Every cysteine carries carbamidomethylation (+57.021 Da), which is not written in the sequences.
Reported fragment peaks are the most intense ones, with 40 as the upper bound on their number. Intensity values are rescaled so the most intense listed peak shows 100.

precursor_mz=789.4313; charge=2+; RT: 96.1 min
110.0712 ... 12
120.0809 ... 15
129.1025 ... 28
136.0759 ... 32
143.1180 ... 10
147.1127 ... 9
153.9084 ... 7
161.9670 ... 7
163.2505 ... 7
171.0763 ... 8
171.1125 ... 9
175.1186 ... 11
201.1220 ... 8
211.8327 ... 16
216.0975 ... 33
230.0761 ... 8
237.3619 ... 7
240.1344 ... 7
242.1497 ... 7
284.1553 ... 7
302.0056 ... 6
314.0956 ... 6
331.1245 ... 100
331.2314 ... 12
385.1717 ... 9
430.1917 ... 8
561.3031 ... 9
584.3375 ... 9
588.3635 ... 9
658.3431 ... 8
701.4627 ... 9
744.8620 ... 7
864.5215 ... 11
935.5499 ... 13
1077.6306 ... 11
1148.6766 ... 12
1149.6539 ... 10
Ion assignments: 129.1025 = y1-H2O; 136.0759 = imm. Y; 143.1180 = int. VA-CO; 147.1127 = y1; 171.1125 = int. VA; 201.1220 = y2-NH3; 216.0975 = b2; 230.0761 = int. ND; 242.1497 = int. VAA; 314.0956 = b3-NH3; 331.1245 = b3; 331.2314 = y3; 430.1917 = b4; 588.3635 = y6; 701.4627 = y7; 864.5215 = y8; 935.5499 = y9; 1077.6306 = y11; 1148.6766 = y12
Hits:
  TNDVAAAAYLGTVIAK, 99%
Elemental formula: C70H116N18O23
Explained intensity: 68%
Cleavages seen: 10 of 15
Measured neutral mass: 1576.848 Da
Residues whose order the peaks leave open: T1-N2, G11-V13, I14-A15

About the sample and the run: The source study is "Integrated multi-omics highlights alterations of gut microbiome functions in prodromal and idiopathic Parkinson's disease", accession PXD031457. Experimental condition: organism: human gut metagenome; material: feces. Protease for the digest: trypsin. The measurements were made on Q Exactive HF.